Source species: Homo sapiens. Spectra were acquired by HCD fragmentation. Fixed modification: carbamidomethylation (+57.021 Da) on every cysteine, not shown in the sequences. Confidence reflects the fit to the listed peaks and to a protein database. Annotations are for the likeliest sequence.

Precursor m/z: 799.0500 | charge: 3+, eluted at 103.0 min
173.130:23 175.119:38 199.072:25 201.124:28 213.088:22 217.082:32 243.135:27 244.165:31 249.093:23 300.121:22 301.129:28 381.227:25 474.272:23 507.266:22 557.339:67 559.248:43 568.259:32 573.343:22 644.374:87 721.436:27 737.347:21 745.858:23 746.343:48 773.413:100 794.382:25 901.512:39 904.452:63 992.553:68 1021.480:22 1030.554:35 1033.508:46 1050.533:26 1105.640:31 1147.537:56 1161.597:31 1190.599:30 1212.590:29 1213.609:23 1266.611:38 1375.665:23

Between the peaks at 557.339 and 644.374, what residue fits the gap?
Here the gap is 87.035, a match for serine (S) with its residue mass of 87.032.

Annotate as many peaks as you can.
ion	m/z
y1	175.119
y5	557.339
y6	644.374
y7	773.413
y8	904.452
y9	1033.508
y10	1147.537
y12	1375.665
b2	217.082
b10^2+	568.259
b13^2+	746.343
b2-H2O	199.072
b3-H2O	300.121
b10-H2O^2+	559.248
b13-H2O^2+	737.347
int(TV-CO)	173.130
int(TV)	201.124

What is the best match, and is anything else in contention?
1) ESTVEHTHVDINEMESPLATR (confident)

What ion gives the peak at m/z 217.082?
The annotation at m/z 217.082 is b2, which stands for the first 2 residues (ES), charge 1+.

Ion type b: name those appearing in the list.
b2, b10 and b13.

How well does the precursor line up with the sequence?
A theoretical m/z of 799.0447 puts the error at +6.7 ppm.

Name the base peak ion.
At m/z 773.413: y7, corresponding to the last 7 residues (ESPLATR), charge 1+.